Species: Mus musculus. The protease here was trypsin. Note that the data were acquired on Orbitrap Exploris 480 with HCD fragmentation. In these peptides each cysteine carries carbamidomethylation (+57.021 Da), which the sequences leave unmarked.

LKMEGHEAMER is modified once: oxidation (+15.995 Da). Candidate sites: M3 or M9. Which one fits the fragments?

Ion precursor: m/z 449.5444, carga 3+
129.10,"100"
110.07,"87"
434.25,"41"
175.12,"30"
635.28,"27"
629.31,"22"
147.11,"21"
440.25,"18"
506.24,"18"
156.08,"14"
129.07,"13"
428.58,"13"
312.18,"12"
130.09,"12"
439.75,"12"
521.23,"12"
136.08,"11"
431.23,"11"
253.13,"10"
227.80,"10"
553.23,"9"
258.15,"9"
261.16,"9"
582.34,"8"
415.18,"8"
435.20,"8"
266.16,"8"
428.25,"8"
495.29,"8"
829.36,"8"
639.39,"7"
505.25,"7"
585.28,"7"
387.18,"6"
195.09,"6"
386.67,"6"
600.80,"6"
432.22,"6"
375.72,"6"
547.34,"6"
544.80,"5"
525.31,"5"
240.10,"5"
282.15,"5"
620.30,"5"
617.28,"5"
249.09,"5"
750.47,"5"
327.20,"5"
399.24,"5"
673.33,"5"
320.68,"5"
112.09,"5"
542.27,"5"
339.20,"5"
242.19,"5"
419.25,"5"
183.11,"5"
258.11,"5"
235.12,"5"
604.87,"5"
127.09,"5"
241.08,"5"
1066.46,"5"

The peptide is LKM[+15.9949]EGHEAMER, with the modification on M3. y(7)^2+ at 415.18, y(4) at 506.24 and y(5) at 635.28 will fit M3 but will not fit M9.

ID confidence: 99%
Fragment assignments: imm. H at 110.07 | imm. R-17 at 112.09 | y(1) at 175.12 | b(2) at 242.19 | y(6)^2+ at 386.67 | y(7)^2+ at 415.18 | y(3) at 435.20 | y(4) at 506.24 | y(9)-64^2+ at 521.23 | y(9)^2+ at 553.23 | y(5) at 635.28 | y(7) at 829.36